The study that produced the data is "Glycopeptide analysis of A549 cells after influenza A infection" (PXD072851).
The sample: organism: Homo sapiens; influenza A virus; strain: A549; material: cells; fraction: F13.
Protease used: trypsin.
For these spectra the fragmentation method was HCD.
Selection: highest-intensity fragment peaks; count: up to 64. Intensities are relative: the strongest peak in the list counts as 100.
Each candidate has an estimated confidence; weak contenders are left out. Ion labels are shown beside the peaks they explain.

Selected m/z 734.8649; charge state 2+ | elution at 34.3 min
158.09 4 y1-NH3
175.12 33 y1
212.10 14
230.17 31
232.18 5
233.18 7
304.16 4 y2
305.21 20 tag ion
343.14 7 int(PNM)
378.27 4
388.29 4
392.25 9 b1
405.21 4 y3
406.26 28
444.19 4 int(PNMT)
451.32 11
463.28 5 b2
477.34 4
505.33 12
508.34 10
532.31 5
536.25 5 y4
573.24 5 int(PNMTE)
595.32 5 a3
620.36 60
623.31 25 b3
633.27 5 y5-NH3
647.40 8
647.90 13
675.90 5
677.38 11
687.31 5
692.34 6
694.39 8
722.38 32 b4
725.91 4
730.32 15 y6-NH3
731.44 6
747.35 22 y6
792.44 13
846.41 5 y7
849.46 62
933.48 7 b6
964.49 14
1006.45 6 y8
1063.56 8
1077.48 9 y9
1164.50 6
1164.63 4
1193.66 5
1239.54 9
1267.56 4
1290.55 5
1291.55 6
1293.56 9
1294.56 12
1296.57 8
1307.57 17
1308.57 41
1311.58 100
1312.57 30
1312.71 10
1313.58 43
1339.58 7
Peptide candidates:
* [TMTpro]-SAC[Carbamidomethyl]VPNMTER - 99%
Modifications: a TMTpro tag on the N-terminus and carbamidomethylation on C3
Chemical formula: C53[13C]7H102N16[15N]2O20S2
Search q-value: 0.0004
Measured neutral mass: 1467.715 Da
Order not fixed by the main ion series: P5-N6